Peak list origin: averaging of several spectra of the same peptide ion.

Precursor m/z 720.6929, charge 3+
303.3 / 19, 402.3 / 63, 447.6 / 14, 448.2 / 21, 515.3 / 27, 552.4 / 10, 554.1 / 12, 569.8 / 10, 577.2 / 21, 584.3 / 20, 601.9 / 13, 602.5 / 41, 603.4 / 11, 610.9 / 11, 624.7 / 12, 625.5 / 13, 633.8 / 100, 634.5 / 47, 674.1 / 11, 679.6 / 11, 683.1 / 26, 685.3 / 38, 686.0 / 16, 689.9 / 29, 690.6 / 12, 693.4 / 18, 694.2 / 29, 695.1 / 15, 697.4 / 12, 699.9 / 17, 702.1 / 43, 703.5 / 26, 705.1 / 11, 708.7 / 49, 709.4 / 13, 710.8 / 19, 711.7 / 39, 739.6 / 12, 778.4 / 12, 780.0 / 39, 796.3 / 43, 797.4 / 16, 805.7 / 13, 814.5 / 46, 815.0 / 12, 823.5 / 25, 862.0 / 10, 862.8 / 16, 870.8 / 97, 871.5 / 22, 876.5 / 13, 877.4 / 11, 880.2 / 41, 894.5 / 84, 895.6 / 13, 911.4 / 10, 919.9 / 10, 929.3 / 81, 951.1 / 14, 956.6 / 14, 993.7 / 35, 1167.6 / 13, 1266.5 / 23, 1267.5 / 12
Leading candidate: TM[+15.9949]YGTLIDQQVYESLVQR
Estimated probability: 0.99
Mods: oxidation on M2; Theoretical neutral mass: 2159.0569 Da; Explained intensity: 51%; Source protein: TBC domain-containing protein C215.01 (SPBC215.01, O43048); Protein positions: 343-360
Fragment ions: {"303.3": "y2", "402.3": "y3", "515.3": "y4", "602.5": "y5", "894.5": "y7", "625.5": "y10(2+)", "739.6": "y12(2+)", "956.6": "y16(2+)", "911.4": "b8", "1167.6": "b10", "1266.5": "b11", "633.8": "b11(2+)", "780.0": "b13(2+)", "823.5": "b14(2+)", "880.2": "b15(2+)", "929.3": "b16(2+)", "876.5": "y7-H2O", "778.4": "b7-H2O", "814.5": "b14-H2O(2+)", "584.3": "b10(2+) or y5-H2O", "683.1": "y11(2+) or b6", "796.3": "b7 or y13(2+)", "993.7": "b17(2+) or y8", "603.4": "y5 13C", "895.6": "y7 13C", "1267.5": "b11 13C"}

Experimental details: Sampled organism(s): Schizosaccharomyces pombe. Tandem mass spectra were obtained by CID. MS2 resolution: low (0.5 m/z tolerance).